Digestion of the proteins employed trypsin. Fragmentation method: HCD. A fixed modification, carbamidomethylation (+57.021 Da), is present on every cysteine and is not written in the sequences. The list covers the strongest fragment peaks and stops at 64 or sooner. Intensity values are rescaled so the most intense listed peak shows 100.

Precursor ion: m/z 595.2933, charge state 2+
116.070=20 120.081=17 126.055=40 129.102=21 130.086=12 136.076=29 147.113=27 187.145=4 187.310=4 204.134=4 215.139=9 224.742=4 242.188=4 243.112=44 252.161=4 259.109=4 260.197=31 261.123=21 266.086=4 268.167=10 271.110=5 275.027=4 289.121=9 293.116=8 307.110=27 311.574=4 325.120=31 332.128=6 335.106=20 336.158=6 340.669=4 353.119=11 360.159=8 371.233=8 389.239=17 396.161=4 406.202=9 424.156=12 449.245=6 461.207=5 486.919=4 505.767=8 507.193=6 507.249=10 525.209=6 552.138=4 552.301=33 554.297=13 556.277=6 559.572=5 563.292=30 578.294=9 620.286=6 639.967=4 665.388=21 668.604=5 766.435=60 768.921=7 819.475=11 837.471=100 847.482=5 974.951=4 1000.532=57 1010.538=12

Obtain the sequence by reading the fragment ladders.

The precursor ion at m/z 595.2933 carries charge 2+, so its neutral mass is 1188.572 Da.

y ions, from the C-terminus, starting at water plus a proton (19.018):
y1 147.113: +128.095 = K
y2 260.197: +113.084 = L/I
y3 389.239: +129.042 = E
y4 552.301: +163.062 = Y
y5 665.388: +113.087 = L/I
y6 766.435: +101.047 = T
y7 837.471: +71.036 = A
y8 1000.532: +163.061 = Y
Step from the final y ion to the whole peptide (MH+): 189.05 = M(+15.99) with the terminal +42.01

The b ions, taken from the N-terminus, build up from a proton (1.007):
b 353.119: +352.112 = a gap, not read here
b 424.156: +71.037 = A

The spectrum matches (ac)-M(ox)YATIYELK, whose calculated mass is 1188.574 Da. The mass differences alone cannot distinguish L from I.

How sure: near certain, 99%
Peak annotations: 129.102 -> y1-18; 130.086 -> y1-17; 136.076 -> immonium Y; 147.113 -> y1; 187.145 -> int(TI-28); 215.139 -> int(TI); 242.188 -> y2-18; 260.197 -> y2; 289.121 -> b2-64; 325.120 -> a2; 335.106 -> b2-18; 336.158 -> int(YAT); 353.119 -> b2; 371.233 -> y3-18; 389.239 -> y3; 396.161 -> a3; 424.156 -> b3; 461.207 -> b4-64; 507.193 -> b4-18; 552.301 -> y4; 563.292 -> precursor-64^2; 665.388 -> y5; 766.435 -> y6; 837.471 -> y7; 1000.532 -> y8